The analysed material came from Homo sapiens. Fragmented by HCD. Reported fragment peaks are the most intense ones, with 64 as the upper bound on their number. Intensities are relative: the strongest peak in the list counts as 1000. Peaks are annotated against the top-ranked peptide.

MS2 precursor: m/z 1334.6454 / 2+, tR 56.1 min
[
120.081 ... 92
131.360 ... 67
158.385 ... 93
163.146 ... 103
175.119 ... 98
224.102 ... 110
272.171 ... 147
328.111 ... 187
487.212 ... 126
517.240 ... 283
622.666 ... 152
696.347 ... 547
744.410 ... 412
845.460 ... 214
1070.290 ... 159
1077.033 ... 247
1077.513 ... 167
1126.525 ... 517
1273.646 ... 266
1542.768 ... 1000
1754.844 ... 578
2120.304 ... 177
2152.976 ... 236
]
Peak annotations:
* 175.119 = y1+
* 696.347 = y5+
* 1077.513 = y8+
* 1273.646 = y10+
* 1542.768 = y13+
* 1754.844 = y15+
* 517.240 = b5+
* 1126.525 = b11+
* 224.102 = b3-H2O+
* 120.081 = imm(F)
Assignment: PSGFQPAQTPDPTAPVAYFPYFNR
Conf.: high
Calculated monoisotopic mass: 2667.2758 Da
Error: +0.2 ppm
Matched intensity: 61%
Protein match: Sedoheptulokinase (SHPK, Q9UHJ6)
Residues: 289-312
Species: Homo sapiens
Neutral mass: 2667.276 Da